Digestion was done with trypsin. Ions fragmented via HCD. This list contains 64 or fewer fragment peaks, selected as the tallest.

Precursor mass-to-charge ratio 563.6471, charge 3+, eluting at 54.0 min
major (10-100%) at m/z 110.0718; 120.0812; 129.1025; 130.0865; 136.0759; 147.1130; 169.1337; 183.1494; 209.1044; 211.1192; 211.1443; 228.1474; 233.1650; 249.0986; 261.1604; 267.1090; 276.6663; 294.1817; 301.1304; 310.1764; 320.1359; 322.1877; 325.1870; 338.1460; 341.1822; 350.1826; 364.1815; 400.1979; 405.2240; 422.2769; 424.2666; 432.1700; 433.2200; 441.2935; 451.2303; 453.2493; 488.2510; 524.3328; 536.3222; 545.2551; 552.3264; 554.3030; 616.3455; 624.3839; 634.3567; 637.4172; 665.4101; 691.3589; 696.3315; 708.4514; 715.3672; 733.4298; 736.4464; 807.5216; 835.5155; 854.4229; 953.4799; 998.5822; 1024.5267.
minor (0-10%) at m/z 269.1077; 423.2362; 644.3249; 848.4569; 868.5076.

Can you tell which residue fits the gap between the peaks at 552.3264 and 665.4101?
The distance between the peaks is 113.0837, which fits the residue mass of leucine or isoleucine (L/I), 113.0841.

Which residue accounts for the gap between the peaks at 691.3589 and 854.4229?
Gap 163.0640: tyrosine (Y), residue mass 163.0633.

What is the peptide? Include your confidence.
ARPVQIAVYHMLYK [0.99]

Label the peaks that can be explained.
110.07 -> immonium H | 129.10 -> y1-H2O | 130.09 -> y1-NH3 | 136.08 -> immonium Y | 147.11 -> y1 | 211.12 -> b2-NH3 | 228.15 -> b2 | 276.67 -> b5^2 | 310.18 -> y2 | 325.19 -> int(PVQ) | 400.20 -> int(VYH) | 424.27 -> b4 | 432.17 -> int(YHM) | 524.33 -> a5 | 545.26 -> int(YHML) | 552.33 -> b5 | 554.30 -> y4 | 637.42 -> a6 | 665.41 -> b6 | 691.36 -> y5 | 708.45 -> a7 | 736.45 -> b7 | 807.52 -> a8 | 835.52 -> b8 | 854.42 -> y6 | 998.58 -> b9 | 1024.53 -> y8
Further peaks fit a co-eluting peptide: LFPLNQQDVPDKFK/3 at m/z 563.64, with 261.16 -> b2 | 294.18 -> y2 | 422.28 -> y3 | 634.36 -> y5 | 733.43 -> y6 | 848.46 -> y7